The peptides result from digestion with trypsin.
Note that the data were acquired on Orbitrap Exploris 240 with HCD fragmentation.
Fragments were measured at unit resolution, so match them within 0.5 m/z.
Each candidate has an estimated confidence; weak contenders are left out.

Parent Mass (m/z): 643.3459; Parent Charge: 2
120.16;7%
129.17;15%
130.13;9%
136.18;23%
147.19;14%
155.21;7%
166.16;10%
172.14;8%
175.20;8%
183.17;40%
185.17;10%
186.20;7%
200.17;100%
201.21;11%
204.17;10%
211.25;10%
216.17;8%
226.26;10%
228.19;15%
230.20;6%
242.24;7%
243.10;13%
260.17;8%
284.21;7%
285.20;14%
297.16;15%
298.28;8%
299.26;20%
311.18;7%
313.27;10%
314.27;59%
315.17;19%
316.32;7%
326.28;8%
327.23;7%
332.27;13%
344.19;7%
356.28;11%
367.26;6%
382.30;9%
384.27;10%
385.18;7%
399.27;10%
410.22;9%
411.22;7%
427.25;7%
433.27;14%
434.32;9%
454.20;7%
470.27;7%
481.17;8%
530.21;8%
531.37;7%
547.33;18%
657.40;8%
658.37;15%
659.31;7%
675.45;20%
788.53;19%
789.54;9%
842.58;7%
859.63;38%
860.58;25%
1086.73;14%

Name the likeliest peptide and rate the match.
AQNIAIQNTQGK - confident, 99%

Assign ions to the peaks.
129.17: y1-H2O
147.19: y1
172.14: a2
183.17: b2-NH3
200.17: b2
204.17: y2
297.16: b3-NH3
314.27: b3
332.27: y3
399.27: a4
410.22: b4-NH3
427.25: b4
433.27: y4
470.27: a5
547.33: y5
657.40: y6-H2O
658.37: y6-NH3
659.31: y6-NH3 isotope
675.45: y6
788.53: y7
789.54: y7 isotope
842.58: y8-NH3
859.63: y8
860.58: y8 isotope
1086.73: y10

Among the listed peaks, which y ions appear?
y1, y2, y3, y4, y5, y6, y7, y8 and y10.